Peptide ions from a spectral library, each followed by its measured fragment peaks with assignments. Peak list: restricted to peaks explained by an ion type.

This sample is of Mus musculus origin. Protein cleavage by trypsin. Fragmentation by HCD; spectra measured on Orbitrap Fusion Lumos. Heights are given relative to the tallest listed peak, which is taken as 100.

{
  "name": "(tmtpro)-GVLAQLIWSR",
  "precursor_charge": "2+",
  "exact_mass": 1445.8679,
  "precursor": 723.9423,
  "data": [[101.071, 20.7, "imm(Q)"], [159.092, 72.0, "imm(W)"], [175.119, 88.3, "y1"], [305.215, 85.8, "cleaved tag"], [313.187, 21.0, "int LAQ"], [362.236, 40.5, "b1"], [431.203, 27.9, "y3-NH3"], [433.308, 19.2, "a2"], [448.231, 34.9, "y3"], [461.305, 48.4, "b2"], [574.389, 65.1, "b3"], [645.426, 33.9, "b4"], [714.935, 24.2, "p-H2O++"], [773.486, 100.0, "b5"], [873.500, 37.9, "y7"], [886.570, 87.0, "b6"], [986.582, 52.5, "y8"], [999.653, 52.4, "b7"], [1085.643, 22.9, "y9"]]
}
Match confidence: 99%

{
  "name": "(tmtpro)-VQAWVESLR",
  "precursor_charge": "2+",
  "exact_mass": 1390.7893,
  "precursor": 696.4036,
  "data": [[158.092, 20.9, "y1-NH3"], [159.092, 61.2, "imm(W)"], [175.119, 100.0, "y1"], [305.214, 80.7, "cleaved tag"], [375.236, 75.6, "y3"], [376.288, 44.3, "a1"], [404.283, 82.6, "b1"], [532.341, 53.6, "b2"], [603.385, 74.9, "b3"], [687.401, 17.9, "p-H2O++"], [761.469, 18.5, "a4"], [789.462, 63.9, "b4"], [860.462, 35.8, "y7"], [888.528, 55.6, "b5"], [988.521, 86.8, "y8"], [1017.572, 32.4, "b6"], [1104.601, 26.6, "b7"]]
}
Match confidence: 99%

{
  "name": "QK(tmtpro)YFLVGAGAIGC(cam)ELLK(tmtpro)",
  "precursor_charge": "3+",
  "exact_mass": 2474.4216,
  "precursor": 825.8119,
  "data": [[101.071, 5.8, "a1"], [120.081, 19.7, "imm(F)"], [136.076, 21.9, "imm(Y)"], [186.087, 6.9, "int GAG"], [257.124, 10.4, "int GAGA"], [261.160, 5.7, "int FL"], [272.183, 5.2, "b2-H2O++"], [283.143, 5.5, "int YF-CO"], [290.081, 8.5, "int C(cam)E"], [305.215, 19.6, "cleaved tag"], [311.139, 8.0, "int YF"], [347.101, 6.7, "int GC(cam)E"], [362.720, 18.7, "b3++"], [451.321, 100.0, "y1"], [484.281, 7.8, "b5-NH3++"], [492.797, 6.1, "b5++"], [544.343, 6.3, "b2-NH3"], [561.368, 20.3, "b2"], [564.405, 47.2, "y2"], [626.362, 6.7, "b9-NH3++"], [634.871, 5.4, "b9++"], [635.375, 5.9, "b9++ 13C"], [661.384, 5.9, "b10-H2O++"], [677.491, 23.4, "y3"], [707.404, 8.7, "b3-NH3"], [724.430, 12.9, "b3"], [743.439, 10.3, "int K(tmtpro)YF"], [788.519, 6.2, "y4-H2O"], [806.531, 11.2, "y4"], [854.475, 11.8, "b4-NH3"], [856.526, 6.0, "int K(tmtpro)YFL"], [871.499, 9.9, "b4"], [966.571, 7.0, "y5"], [967.562, 18.0, "b5-NH3"], [984.583, 11.6, "b5"], [1023.584, 41.2, "y6"], [1083.652, 10.8, "b6"], [1136.668, 9.3, "y7"], [1211.711, 5.5, "b8"]]
}
Match confidence: 90%

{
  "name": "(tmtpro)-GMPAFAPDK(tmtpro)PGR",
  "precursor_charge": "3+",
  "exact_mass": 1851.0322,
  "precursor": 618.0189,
  "data": [[120.081, 64.9, "imm(F)"], [175.119, 40.8, "y1"], [305.215, 64.4, "cleaved tag"], [312.168, 23.6, "y3-NH3"], [316.165, 15.0, "int PAF"], [329.193, 36.2, "y3"], [362.236, 39.5, "b1"], [381.252, 92.5, "y4++"], [465.282, 23.7, "a2"], [487.291, 24.9, "y6++"], [493.277, 100.0, "b2"], [661.368, 69.8, "b4"], [680.390, 63.7, "y10++"], [761.501, 44.1, "y4"], [762.437, 14.3, "b9++"], [808.435, 44.2, "b5"], [879.474, 32.0, "b6"], [973.576, 80.1, "y6"], [1044.617, 34.5, "y7"], [1091.548, 29.8, "b8"], [1191.683, 14.3, "y8"], [1359.770, 50.9, "y10"]]
}
Match confidence: 99%

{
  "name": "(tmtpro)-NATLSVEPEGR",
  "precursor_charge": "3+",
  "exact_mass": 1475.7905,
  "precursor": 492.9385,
  "data": [[102.055, 6.8, "imm(E)"], [158.092, 6.3, "y1-NH3"], [159.113, 21.4, "int SV-CO"], [175.119, 15.2, "y1"], [181.097, 4.4, "y3++"], [187.108, 9.2, "int SV"], [199.108, 5.8, "int EP-CO"], [201.123, 6.9, "int LS"], [209.092, 4.7, "int EP-H2O"], [227.103, 6.8, "int EP"], [229.622, 11.3, "y4++"], [232.141, 39.3, "y2"], [305.215, 16.8, "cleaved tag"], [361.183, 7.2, "y3"], [419.258, 53.5, "b1"], [440.224, 5.1, "y4-H2O"], [441.209, 15.8, "y4-NH3"], [458.236, 100.0, "y4"], [462.301, 9.3, "a2"], [490.295, 56.0, "b2"], [563.349, 8.7, "a3"], [569.269, 13.9, "y5-H2O"], [573.332, 47.6, "b3-H2O"], [587.279, 39.4, "y5"], [591.343, 64.2, "b3"], [686.349, 21.5, "y6"], [704.426, 15.2, "b4"], [773.379, 47.9, "y7"], [773.450, 29.3, "b5-H2O"], [791.459, 13.8, "b5"], [886.463, 14.2, "y8"]]
}
Match confidence: 99%